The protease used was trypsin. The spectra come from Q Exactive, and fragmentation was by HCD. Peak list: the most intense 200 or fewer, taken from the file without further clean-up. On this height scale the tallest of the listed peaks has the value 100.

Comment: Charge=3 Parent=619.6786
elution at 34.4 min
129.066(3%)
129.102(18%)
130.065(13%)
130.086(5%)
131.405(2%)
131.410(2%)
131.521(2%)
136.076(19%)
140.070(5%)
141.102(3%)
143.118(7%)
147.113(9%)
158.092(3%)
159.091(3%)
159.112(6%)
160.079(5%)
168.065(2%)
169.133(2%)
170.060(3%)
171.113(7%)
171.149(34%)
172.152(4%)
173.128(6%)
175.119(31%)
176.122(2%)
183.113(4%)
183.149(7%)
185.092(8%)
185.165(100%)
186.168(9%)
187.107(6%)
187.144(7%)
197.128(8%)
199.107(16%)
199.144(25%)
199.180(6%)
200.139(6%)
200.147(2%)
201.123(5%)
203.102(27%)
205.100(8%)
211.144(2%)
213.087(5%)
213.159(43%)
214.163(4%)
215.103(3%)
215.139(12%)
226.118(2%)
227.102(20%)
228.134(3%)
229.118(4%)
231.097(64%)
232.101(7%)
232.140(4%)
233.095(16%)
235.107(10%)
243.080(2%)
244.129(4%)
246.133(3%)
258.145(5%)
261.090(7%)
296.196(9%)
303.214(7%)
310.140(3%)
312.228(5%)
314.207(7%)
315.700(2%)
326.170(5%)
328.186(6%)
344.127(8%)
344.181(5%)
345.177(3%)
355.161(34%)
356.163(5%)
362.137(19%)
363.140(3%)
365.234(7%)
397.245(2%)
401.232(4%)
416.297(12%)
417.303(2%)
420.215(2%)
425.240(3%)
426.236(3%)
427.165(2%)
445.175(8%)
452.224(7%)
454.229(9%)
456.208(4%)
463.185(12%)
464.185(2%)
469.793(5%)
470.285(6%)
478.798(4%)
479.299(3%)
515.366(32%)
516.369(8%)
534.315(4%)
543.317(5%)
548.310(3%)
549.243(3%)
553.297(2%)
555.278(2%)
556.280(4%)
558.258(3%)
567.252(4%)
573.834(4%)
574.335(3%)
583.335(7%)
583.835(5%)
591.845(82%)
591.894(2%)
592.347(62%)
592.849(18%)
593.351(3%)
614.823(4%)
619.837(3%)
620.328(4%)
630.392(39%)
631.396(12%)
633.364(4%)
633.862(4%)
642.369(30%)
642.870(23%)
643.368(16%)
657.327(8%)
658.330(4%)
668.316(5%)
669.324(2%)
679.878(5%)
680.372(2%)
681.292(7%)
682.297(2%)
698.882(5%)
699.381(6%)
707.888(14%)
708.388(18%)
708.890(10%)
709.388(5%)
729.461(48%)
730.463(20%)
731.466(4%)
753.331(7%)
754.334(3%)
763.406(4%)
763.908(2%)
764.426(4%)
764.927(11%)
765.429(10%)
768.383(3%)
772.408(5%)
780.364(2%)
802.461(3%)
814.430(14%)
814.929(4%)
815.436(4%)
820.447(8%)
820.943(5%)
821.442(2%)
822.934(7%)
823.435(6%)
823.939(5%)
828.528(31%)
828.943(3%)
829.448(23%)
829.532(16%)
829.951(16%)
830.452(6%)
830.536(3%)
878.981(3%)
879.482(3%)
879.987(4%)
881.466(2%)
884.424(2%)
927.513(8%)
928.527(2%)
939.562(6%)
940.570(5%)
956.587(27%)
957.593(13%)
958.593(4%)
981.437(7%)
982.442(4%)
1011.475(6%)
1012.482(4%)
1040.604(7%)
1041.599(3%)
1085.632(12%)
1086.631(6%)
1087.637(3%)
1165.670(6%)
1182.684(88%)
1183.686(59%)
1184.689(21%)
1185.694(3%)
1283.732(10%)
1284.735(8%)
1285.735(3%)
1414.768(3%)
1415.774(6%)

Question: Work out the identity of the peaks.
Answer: y1 at 175.119; y2 at 303.214; y3 at 416.297; y4 at 515.366; y5 at 630.392; y5^2 at 315.700; y6 at 729.461; y6^2 at 365.234; y7 at 828.528; y8 at 956.587; y8^2 at 478.798; y9 at 1085.632; y9^2 at 543.317; y10 at 1182.684; y10^2 at 591.845; y11 at 1283.732; y11^2 at 642.369; y12 at 1414.768; y12^2 at 707.888; y13^2 at 772.408; y14^2 at 822.934; b2 at 213.159; b3 at 314.207; y1-NH3 at 158.092; y3-NH3^2 at 200.139; y8-NH3 at 939.562; y8-H2O^2 at 469.793; y8-NH3^2 at 470.285; y9-H2O^2 at 534.315; y10-NH3^2 at 583.335; y11-H2O^2 at 633.364; y12-H2O^2 at 698.882; y12-NH3^2 at 699.381; y13-H2O^2 at 763.406; b3-H2O at 296.196; b4-H2O at 425.240; b5-H2O at 556.280; b6-H2O at 657.327; b9-H2O at 1011.475; a2 at 185.165; int TP-CO at 171.113; int VV-CO at 171.149; int VD-CO at 187.107; int LT-CO at 187.144; int LT-H2O at 197.128; int TP at 199.107; int VV at 199.144; int TE-CO at 203.102; int MT-CO at 205.100; int TE-H2O at 213.087; int VD at 215.103; int LT at 215.139; int PE at 227.102; int QV at 228.134; int TE at 231.097; int MT at 233.095; int EM-H2O at 243.080; int EM at 261.090; int LTE-H2O at 326.170; int DVI at 328.186; int TEM-H2O at 344.127; int LTE at 344.181; int PEQ at 355.161; int TEM at 362.137; int PEQV at 454.229; int TPEQ at 456.208; int TEMT at 463.185; int PEQVV at 553.297; int VV-CO+i at 172.152; y1+i at 176.122; a2+i at 186.168; int VV+i at 200.147; b2+i at 214.163; int TE+i at 232.101; int PEQ+i at 356.163; int TEM+i at 363.140; y3+i at 417.303; int TEMT+i at 464.185; y8^2+i at 479.299; y4+i at 516.369; y10-NH3^2+i at 583.835; y10^2+i at 592.347; y10^2+2i at 592.849; y10^2+3i at 593.351; y5+i at 631.396; y11-H2O^2+i at 633.862; y11^2+i at 642.870; y11^2+2i at 643.368; b6-H2O+i at 658.330; y12^2+i at 708.388; y12^2+2i at 708.890; y12^2+3i at 709.388; y6+i at 730.463; y6+2i at 731.466; y13-H2O^2+i at 763.908; y14^2+i at 823.435; y14^2+2i at 823.939; y7+i at 829.532; y7+2i at 830.536; y8-NH3+i at 940.570; y8+i at 957.593; y8+2i at 958.593; b9-H2O+i at 1012.482; y9+i at 1086.631; y9+2i at 1087.637; y10+i at 1183.686; y10+2i at 1184.689; y10+3i at 1185.694; y11+i at 1284.735; y11+2i at 1285.735

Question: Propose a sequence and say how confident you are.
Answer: VLTEMTPEQVVDVIKR
Chance of being right: 99%

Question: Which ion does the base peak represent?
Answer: m/z 185.165 is labelled a2, which refers to the first 2 residues (VL), charge 1+, minus CO.

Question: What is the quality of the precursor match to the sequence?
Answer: Theoretical m/z = 619.6765, thus error = +3.4 ppm.

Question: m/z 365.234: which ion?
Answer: m/z 365.234, ion y6^2, the last 6 residues (VDVIKR), charge 2+.

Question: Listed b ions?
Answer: b2 and b3.